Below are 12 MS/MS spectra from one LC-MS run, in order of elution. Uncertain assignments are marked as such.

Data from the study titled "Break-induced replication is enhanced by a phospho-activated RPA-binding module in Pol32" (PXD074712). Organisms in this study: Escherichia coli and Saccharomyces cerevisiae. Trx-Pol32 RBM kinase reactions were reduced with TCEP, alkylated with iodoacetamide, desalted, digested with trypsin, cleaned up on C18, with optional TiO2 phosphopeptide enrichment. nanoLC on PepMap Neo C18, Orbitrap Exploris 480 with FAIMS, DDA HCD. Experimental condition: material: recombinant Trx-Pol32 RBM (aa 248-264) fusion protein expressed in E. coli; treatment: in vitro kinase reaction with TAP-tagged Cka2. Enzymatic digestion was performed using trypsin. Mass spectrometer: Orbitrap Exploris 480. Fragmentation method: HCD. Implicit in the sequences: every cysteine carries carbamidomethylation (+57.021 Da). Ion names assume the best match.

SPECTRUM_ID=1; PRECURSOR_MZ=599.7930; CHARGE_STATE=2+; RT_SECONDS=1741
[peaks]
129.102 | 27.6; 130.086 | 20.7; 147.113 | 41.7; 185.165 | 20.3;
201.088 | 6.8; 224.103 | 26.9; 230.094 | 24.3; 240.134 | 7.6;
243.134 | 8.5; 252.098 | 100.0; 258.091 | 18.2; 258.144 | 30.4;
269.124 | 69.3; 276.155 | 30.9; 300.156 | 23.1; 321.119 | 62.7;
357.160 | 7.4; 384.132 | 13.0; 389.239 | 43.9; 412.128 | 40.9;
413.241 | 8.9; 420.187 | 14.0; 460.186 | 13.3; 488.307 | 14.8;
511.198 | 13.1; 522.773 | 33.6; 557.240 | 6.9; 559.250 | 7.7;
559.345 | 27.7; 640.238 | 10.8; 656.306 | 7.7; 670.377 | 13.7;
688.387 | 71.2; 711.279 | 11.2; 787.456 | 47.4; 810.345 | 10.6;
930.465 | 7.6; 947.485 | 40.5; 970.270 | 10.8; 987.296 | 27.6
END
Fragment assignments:
147.11: y1 +K
276.16: y2 +E
389.24: y3 +L
488.31: y4 +V
559.35: y5 +A
688.39: y6 +E
787.46: y7 +V
947.49: y8 +C
522.77: y9^2 +P
252.10: b3 +GN[Ammonia-loss]P
412.13: b4 +C
511.20: b5 +V
640.24: b6 +E
711.28: b7 +A
810.35: b8 +V
129.10: y1-18
130.09: y1-17
258.14: y2-18
670.38: y6-18
930.47: y8-17
224.10: a3
384.13: a4
201.09: int. EA
230.09: int. PC-28
243.13: int. LE
258.09: int. PC
300.16: int. VEA
357.16: int. PCV
413.24: int. EAVL
460.19: int. CVEA
557.24: int. PCVEA
656.31: int. PCVEAV
Interpretation: GN[Ammonia-loss]PCVEAVLEK
How sure: leaning

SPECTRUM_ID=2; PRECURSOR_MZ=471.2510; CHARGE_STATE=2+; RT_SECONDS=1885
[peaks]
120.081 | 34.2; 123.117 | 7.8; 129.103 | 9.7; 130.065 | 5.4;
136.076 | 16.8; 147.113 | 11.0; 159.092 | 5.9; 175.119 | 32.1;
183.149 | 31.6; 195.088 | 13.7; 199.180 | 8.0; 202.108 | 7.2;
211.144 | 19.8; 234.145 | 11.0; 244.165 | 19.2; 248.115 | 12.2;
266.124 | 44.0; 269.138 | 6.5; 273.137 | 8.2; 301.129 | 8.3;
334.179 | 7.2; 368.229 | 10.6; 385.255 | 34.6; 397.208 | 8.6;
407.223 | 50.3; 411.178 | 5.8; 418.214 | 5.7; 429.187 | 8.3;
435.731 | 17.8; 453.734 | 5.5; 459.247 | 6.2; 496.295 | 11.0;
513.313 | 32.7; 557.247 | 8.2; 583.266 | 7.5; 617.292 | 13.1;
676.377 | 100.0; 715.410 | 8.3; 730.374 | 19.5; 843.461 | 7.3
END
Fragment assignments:
175.12: y1 +R
385.26: y3 +PL
513.31: y4 +Q
676.38: y5 +Y
407.22: y6^2 +H
435.73: y7^2 +G
266.12: b3 +AGH
429.19: b4 +Y
557.25: b5 +Q
368.23: y3-17
248.12: b3-18
411.18: b4-18
183.15: int. PL-28
195.09: int. GH
211.14: int. PL
273.14: int. HY-28
301.13: int. HY
136.08: imm. Y
Interpretation: AGHYQPLR
How sure: confident
Error: -0.5 ppm | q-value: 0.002 | Protein match: 23S rRNA (guanine(745)-N(1))-methyltransferase (rlmA, P36999)

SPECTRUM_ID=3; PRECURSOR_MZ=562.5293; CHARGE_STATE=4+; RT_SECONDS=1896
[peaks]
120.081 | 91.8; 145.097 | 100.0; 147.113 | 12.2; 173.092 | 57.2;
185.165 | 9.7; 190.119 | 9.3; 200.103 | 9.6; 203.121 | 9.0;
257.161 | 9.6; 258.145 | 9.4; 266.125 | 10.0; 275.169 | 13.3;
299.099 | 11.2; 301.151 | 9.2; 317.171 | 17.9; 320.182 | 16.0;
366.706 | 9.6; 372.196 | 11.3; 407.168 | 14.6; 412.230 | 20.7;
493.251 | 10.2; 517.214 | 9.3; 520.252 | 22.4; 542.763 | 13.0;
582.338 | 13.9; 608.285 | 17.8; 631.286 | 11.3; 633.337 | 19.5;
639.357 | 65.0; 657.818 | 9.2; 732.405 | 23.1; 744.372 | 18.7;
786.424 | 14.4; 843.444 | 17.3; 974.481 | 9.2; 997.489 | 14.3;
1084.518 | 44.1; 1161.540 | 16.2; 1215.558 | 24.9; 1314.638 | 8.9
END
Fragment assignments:
147.11: y1 +K
275.17: y2 +Q
412.23: y3 +H
582.34: y5 +GI
639.36: y6 +G
320.18: y6^2
786.42: y7 +F
843.44: y8 +G
997.49: y10 +N[Ammonia-loss]G
1084.52: y11 +S
542.76: y11^2
1215.56: y12 +M
608.29: y12^2
1314.64: y13 +V
657.82: y13^2
173.09: b2 +TA
301.15: b3 +Q
257.16: y2-18
258.15: y2-17
145.10: a2
200.10: int. AQ
266.13: int. HQ
299.10: int. SN[Ammonia-loss]GG
407.17: int. PGDH
520.25: int. PGDHI
633.34: int. PGDHIL
120.08: imm. F
Interpretation: TAQPGDHILVMSN[Ammonia-loss]GGFGGIHQK
How sure: leaning

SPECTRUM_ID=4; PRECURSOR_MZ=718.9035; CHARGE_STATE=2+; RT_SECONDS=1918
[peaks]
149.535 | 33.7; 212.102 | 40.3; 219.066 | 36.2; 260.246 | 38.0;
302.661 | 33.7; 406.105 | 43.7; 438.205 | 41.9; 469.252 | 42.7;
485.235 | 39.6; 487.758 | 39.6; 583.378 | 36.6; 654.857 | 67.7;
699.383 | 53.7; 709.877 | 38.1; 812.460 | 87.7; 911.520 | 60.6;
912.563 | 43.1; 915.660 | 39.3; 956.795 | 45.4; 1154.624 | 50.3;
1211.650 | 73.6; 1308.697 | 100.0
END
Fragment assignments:
699.38: y7
812.46: y8 +I
911.52: y9 +V
1154.62: y11 +GW
1211.65: y12 +G
1308.70: y13 +P
654.86: y13^2
212.10: int. PGG
Interpretation: KPGGWVITATPGPR
How sure: fairly confident
Error: -0.8 ppm | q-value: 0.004 | Protein match: 23S rRNA (guanine(745)-N(1))-methyltransferase (rlmA, P36999)

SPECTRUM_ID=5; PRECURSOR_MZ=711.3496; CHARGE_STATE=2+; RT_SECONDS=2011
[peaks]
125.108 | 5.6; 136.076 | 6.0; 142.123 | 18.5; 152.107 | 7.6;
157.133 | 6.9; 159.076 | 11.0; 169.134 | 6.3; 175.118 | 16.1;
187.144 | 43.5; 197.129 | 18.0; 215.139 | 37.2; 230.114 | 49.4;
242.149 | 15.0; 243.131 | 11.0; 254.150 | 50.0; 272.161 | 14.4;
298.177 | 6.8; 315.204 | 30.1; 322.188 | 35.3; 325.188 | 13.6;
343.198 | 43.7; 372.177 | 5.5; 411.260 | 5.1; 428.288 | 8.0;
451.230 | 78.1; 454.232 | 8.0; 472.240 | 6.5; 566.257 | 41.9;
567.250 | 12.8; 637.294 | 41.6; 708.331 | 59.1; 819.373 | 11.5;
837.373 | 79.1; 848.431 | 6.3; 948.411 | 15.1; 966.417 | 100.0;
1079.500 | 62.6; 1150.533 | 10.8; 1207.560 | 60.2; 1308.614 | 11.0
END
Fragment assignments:
175.12: y1 +R
322.19: y2 +F
451.23: y3 +E
566.26: y4 +N[Deamidated]
637.29: y5 +A
708.33: y6 +A
837.37: y7 +E
966.42: y8 +E
1079.50: y9 +L
1150.53: y10 +A
1207.56: y11 +G
1308.61: y12 +T
215.14: b2 +LT
272.16: b3 +G
343.20: b4 +A
948.41: y8-18
197.13: b2-18
254.15: b3-18
325.19: b4-18
187.14: a2
315.20: a4
159.08: int. TG
230.11: int. TGA
242.15: int. GAL
372.18: int. LEE
Interpretation: LTGALEEAAN[Deamidated]EFR
How sure: confident
Error: +0.9 ppm | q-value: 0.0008 | Protein match: Phosphoenolpyruvate-dependent phosphotransferase system (ptsP, P37177)

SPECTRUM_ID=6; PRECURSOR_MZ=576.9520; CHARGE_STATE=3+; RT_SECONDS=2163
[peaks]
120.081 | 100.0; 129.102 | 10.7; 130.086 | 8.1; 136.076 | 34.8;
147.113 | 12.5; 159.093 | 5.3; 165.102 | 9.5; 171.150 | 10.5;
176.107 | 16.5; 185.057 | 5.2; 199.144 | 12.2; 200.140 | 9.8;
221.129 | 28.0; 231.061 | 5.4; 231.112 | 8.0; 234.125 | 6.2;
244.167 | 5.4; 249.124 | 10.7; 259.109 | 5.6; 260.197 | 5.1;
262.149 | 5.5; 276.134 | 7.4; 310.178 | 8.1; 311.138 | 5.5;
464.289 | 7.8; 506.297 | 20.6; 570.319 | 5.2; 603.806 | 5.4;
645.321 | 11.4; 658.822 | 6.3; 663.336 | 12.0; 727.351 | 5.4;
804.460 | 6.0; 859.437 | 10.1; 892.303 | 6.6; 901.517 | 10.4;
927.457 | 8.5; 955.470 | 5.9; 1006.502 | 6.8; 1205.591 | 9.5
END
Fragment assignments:
147.11: y1 +K
310.18: y2 +Y
506.30: y4 +PV
859.44: y7 +DTH
1006.50: y8 +F
1205.59: y11 +GAA
249.12: b2 +FT
129.10: y1-18
130.09: y1-17
658.82: y12-17^2
231.11: b2-18
221.13: a2
276.13: int. FQ
120.08: imm. F
136.08: imm. Y
Interpretation: FTFQGAAFDTHPVYK
How sure: confident
Error: +2.0 ppm | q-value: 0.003 | Protein match: Ribosome biogenesis protein RPF2 (RPF2, P36160)

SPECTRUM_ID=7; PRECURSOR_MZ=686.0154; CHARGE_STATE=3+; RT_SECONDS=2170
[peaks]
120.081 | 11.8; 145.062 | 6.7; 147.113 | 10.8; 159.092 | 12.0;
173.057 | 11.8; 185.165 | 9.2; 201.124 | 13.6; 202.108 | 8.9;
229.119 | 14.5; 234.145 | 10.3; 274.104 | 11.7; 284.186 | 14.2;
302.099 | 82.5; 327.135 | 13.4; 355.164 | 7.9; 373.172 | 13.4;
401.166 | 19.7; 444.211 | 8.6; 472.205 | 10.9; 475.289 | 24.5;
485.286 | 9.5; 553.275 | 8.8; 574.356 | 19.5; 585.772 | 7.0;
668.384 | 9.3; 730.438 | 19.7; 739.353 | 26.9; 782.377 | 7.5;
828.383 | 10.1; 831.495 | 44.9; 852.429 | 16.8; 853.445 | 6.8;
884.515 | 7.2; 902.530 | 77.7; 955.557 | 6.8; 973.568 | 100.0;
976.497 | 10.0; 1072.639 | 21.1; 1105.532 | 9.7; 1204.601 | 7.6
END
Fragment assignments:
147.11: y1 +K
976.50: y9
1105.53: y10 +E
1204.60: y11 +V
553.28: b5
739.35: b6 +W
852.43: b7 +I
159.09: imm. W
Interpretation: REN[Ammonia-loss]GLWIVEAEDIDTGKK
How sure: doubtful

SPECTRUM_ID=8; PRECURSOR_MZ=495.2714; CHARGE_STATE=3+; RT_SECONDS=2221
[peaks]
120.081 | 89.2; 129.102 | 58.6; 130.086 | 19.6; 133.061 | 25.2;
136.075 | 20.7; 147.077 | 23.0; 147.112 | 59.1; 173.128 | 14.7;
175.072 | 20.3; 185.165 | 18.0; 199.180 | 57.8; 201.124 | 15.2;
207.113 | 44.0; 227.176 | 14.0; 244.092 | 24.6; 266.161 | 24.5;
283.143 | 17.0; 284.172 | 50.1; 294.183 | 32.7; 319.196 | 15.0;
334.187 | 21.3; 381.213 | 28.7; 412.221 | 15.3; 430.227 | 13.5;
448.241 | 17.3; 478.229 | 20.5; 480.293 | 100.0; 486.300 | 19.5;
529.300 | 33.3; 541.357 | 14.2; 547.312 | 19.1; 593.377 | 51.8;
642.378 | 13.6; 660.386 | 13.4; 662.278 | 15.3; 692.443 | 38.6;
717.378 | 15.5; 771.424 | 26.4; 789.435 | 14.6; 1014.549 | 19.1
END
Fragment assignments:
147.11: y1 +K
319.20: y3 +TA
448.24: y4 +E
547.31: y5 +V
660.39: y6 +I
789.44: y7 +E
1014.55: y10 +AT[Dehydrated]A
227.18: b2 +LI
129.10: y1-18
130.09: y1-17
201.12: y2-17
430.23: y4-18
529.30: y5-18
642.38: y6-18
771.42: y7-18
199.18: a2
Interpretation: LIDQAT[Dehydrated]AEIVETAK
How sure: tentative
Also possible: LID[Dehydrated]QATAEIVETAK (doubtful)
Too few site-determining ions to place the modification firmly.

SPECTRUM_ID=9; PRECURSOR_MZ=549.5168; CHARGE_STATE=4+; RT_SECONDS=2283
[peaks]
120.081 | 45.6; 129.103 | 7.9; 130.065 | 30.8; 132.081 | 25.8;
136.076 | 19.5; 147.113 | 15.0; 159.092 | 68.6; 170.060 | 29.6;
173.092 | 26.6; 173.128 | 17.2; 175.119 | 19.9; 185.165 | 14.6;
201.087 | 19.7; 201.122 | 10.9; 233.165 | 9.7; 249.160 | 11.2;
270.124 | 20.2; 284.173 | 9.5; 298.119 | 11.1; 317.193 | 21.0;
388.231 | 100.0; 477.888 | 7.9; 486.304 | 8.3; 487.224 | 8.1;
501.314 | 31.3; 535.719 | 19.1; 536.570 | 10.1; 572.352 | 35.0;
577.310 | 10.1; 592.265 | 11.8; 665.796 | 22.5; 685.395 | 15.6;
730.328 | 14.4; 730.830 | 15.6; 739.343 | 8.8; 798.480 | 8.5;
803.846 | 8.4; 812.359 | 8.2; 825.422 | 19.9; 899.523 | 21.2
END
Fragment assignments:
175.12: y1 +R
317.19: y3 +AA
388.23: y4 +A
501.31: y5 +I
572.35: y6 +A
812.36: b14^2
730.33: b13-17^2
803.85: b14-17^2
159.09: imm. W
730.83: b13-17^2 isotope
Interpretation: WSLVGEHNMHN[Deamidated]GLM[Oxidation]AIAAAR
How sure: tentative
Also possible: WSLVGEHNM[Oxidation]HN[Deamidated]GLMAIAAAR (doubtful); WSLVGEHN[Deamidated]MHNGLM[Oxidation]AIAAAR (doubtful)
Too few site-determining ions to place the modification firmly.

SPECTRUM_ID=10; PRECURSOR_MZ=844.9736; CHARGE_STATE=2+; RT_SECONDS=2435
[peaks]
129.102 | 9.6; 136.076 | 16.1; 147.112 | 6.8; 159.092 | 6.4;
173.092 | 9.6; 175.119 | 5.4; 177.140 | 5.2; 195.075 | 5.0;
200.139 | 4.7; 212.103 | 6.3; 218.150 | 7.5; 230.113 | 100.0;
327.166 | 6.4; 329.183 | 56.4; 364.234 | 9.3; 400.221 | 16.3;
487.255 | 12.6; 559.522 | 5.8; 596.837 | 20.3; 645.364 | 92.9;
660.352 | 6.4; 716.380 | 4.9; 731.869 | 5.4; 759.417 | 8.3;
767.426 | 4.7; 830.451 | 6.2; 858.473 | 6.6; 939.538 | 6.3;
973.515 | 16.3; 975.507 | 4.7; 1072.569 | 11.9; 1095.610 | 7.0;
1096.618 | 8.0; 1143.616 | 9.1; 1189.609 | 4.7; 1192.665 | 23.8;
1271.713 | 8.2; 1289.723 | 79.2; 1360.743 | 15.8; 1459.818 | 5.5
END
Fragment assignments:
147.11: y1 +K
218.15: y2 +A
767.43: y7
939.54: y9 +TA
1095.61: y11 +GV
1192.67: y12 +P
596.84: y12^2
1289.72: y13 +P
645.36: y13^2
1360.74: y14 +A
1459.82: y15 +V
230.11: b2 +TQ
329.18: b3 +V
400.22: b4 +A
129.10: y1-18
200.14: y2-18
1271.71: y13-18
212.10: b2-18
173.09: int. TA
1096.62: y11 isotope
Interpretation: TQVAPPGVTAHVVDVAK
How sure: confident
Error: +4.1 ppm | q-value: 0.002 | Protein match: PTS system mannose-specific EIIAB component (manX, P69799)

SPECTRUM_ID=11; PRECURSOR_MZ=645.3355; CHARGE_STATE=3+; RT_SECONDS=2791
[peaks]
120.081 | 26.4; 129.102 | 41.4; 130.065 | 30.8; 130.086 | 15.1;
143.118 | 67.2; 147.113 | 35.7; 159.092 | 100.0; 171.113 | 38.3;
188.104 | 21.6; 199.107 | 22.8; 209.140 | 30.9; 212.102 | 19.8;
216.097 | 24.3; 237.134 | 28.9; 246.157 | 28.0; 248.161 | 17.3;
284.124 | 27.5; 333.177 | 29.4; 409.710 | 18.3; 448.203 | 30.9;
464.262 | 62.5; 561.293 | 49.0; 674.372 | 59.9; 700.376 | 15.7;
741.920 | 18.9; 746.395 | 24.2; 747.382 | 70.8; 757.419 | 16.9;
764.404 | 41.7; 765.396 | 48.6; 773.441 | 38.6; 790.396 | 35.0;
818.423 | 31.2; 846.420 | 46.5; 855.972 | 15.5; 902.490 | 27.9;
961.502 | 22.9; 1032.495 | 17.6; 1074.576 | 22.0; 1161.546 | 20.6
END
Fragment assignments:
147.11: y1 +K
333.18: y3 +GE
448.20: y4 +D
561.29: y5 +L
674.37: y6 +L
773.44: y7 +V
902.49: y8 +E
846.42: b8
1032.50: b9 +W
1161.55: b10 +E
129.10: y1-18
130.09: y1-17
818.42: a8
159.09: imm. W
Interpretation: KLTTDASEWEVLLDGEK
How sure: fairly confident
Error: +8.6 ppm

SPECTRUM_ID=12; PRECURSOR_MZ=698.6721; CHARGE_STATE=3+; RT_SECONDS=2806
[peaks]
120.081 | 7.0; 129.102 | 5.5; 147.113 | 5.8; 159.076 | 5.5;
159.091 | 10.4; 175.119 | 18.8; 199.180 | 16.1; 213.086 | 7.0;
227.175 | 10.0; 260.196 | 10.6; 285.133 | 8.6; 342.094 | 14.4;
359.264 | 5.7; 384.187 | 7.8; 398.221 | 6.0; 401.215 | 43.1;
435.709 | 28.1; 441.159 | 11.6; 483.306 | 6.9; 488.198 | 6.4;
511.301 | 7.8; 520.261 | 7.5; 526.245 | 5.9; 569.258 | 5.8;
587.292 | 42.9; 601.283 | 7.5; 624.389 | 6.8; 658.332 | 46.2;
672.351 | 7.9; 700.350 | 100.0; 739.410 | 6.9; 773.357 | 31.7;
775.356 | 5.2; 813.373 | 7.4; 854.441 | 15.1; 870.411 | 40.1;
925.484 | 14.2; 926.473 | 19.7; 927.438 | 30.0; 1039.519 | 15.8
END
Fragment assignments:
175.12: y1 +R
401.22: y3 +PE
587.29: y4 +W
658.33: y5 +A
773.36: y6 +N[Deamidated]
870.41: y7 +P
435.71: y7^2
927.44: y8 +G
227.18: b2 +LL
511.30: b4 +FH
624.39: b5 +L
739.41: b6 +D
854.44: b7 +D
925.48: b8 +A
1039.52: b9 +N
520.26: b9^2
384.19: y3-17
199.18: a2
483.31: a4
213.09: int. PN[Deamidated]
285.13: int. FH
398.22: int. LFH
120.08: imm. F
159.09: imm. W
Interpretation: LLFHLDDANQGPN[Deamidated]AWPER
How sure: confident
Error: -1.0 ppm | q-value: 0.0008 | Protein match: Phosphoenolpyruvate-dependent phosphotransferase system (ptsP, P37177)